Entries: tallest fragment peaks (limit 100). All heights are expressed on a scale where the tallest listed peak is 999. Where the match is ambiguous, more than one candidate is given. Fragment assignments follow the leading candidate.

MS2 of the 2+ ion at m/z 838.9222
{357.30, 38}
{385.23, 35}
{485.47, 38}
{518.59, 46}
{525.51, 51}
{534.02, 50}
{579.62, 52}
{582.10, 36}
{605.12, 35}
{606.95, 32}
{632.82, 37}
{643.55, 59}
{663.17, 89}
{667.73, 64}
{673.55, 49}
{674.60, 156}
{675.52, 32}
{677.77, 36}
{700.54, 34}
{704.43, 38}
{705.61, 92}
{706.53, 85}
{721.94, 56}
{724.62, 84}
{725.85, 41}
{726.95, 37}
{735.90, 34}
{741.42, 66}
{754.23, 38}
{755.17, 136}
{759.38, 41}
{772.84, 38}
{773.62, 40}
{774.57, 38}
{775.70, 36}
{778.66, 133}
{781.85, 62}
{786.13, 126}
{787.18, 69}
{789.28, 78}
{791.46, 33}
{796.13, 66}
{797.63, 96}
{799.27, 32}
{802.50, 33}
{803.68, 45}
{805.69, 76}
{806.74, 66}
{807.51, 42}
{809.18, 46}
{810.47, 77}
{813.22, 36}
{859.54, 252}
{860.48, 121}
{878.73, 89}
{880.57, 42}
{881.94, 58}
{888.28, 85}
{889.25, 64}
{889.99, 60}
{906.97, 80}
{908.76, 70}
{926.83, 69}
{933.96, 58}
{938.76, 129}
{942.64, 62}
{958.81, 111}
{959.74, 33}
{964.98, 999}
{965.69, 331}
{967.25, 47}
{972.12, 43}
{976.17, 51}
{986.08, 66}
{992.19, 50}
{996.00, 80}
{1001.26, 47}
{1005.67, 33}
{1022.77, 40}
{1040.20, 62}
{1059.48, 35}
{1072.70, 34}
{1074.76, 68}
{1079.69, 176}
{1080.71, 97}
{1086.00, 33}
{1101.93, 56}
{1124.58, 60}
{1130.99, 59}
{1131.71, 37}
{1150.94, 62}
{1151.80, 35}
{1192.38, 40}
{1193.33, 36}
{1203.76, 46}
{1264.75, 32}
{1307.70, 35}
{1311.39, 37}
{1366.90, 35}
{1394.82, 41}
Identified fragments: 859.54 [y7] | 1079.69 [y9 +GY] | 1264.75 [y11 +NA] | 888.28 [b9-NH3] | 385.23 [a4] | 860.48 [y7 iso1] | 1080.71 [y9 iso1]
Peptide candidates: {"AVIENAGYSEAFIHR": "90%"}
Modifications: none
Molecular formula: C75H113N21O23
Precursor mass error: -1.2 ppm
Cleavages seen: 3 of 14
Organism: Haloferax volcanii
Neutral mass: 1675.830 Da

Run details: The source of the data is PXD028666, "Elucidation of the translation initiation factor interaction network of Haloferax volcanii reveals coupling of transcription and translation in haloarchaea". The biological material was derived from Haloferax volcanii. Sample details: material: cytoplasmic extract, nickel affinity eluate; extract: His6-tag co-affinity isolation, tryptic digest. Enzyme: trypsin. Measured on LTQ Orbitrap Velos (CID). The fragment scans are low resolution (about ±0.5 m/z).